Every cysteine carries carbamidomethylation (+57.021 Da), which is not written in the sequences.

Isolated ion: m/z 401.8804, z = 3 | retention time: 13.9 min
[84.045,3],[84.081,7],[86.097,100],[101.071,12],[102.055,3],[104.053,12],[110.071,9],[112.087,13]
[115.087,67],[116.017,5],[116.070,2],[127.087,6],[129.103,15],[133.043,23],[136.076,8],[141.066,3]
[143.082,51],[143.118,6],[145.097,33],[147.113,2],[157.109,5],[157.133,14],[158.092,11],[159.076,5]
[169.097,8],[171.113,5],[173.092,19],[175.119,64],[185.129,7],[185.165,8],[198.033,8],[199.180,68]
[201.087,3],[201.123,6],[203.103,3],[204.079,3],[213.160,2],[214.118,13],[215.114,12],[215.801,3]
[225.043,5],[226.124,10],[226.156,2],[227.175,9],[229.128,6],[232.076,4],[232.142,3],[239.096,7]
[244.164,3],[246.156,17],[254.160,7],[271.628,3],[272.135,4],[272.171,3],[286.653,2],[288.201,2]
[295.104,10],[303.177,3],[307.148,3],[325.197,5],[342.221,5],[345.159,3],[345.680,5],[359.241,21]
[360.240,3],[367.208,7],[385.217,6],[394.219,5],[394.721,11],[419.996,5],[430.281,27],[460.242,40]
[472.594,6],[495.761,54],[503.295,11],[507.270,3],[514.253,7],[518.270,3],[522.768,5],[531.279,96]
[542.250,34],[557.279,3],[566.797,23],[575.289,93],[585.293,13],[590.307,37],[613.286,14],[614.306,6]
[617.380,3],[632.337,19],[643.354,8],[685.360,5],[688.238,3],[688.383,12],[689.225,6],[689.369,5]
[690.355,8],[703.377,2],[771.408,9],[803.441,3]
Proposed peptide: AAAAMQETVRR
Chance of being right: 0.99
Close rivals: none
Mods: none
Calculated monoisotopic mass: 1202.6190 Da
Precursor error: +0.3 ppm
Share of listed intensity explained: 36%
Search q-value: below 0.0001
Protein match: Adenylate cyclase (FRAAL6555, Q0RBK6)
Position in protein: 122-132
Residues whose order the peaks leave open: Q6-R10
Ion assignments: 175.119 [y1], 394.721 [y6++], 460.242 [y7++], 495.761 [y8++], 531.279 [y9++], 566.797 [y10++], 143.082 [b2], 214.118 [b3], 157.109 [y1-H2O], 158.092 [y1-NH3], 643.354 [y5-NH3], 771.408 [y6-NH3], 522.768 [y9-NH3++], 115.087 [a2], 345.159 [int AAAM], 84.045 [Imm-E-H2O], 101.071 [Imm-Q], 102.055 [Imm-E], 104.053 [Imm-M], 112.087 [Imm-R-NH3]
Probably mixed in: RPACGACALAR/3 at m/z 401.53, with 246.156 [y2], 254.160 [b2], 325.197 [b3], 359.241 [y3], 542.250 [b5], 590.307 [y5], 613.286 [b6]

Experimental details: The specimen is from Frankia alni ACN14a. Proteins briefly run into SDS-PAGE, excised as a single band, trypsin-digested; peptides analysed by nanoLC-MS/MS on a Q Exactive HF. Sample conditions: strain: ACN14a. The digestion used trypsin.